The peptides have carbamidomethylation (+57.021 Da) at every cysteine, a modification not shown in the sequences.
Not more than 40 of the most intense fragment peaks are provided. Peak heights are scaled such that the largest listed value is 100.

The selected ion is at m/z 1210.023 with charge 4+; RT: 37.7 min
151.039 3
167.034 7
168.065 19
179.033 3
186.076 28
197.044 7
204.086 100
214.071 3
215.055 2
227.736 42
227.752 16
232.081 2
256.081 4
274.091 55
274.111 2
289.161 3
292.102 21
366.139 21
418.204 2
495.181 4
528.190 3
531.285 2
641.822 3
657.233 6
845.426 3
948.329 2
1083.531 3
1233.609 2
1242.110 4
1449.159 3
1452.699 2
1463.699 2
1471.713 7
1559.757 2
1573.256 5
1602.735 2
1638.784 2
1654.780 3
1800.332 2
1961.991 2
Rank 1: no peptide assigned
Observed mass: 4836.063 Da

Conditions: The enzyme used for digestion was trypsin. Fragmentation used: HCD.